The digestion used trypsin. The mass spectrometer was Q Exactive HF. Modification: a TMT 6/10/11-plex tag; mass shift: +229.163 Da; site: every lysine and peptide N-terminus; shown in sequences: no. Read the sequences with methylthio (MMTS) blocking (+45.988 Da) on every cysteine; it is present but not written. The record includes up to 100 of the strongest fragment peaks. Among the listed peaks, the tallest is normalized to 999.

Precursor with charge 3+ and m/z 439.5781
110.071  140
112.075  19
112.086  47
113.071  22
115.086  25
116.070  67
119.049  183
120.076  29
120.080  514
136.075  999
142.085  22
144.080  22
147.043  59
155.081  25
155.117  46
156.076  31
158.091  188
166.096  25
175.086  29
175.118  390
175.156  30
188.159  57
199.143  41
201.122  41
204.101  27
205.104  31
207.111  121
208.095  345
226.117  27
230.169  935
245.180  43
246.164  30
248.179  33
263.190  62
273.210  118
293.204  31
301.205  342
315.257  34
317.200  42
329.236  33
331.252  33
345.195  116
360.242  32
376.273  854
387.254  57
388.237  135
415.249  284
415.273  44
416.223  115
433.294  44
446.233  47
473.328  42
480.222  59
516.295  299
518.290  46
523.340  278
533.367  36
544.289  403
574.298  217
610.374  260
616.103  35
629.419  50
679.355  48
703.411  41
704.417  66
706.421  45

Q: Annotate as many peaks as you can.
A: y1 at 376.273, y2 at 523.340, y3 at 610.374, b1 at 301.205, b2 at 415.249, b3 at 544.289, a1 at 273.210, a2 at 387.254, a3 at 516.295, Imm-F at 120.080, Imm-Y at 136.075, whole tag at 230.169

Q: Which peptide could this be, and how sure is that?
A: ANEYSFK
Probability: 0.95

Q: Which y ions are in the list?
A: y1, y2 and y3.

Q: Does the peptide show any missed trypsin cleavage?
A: None.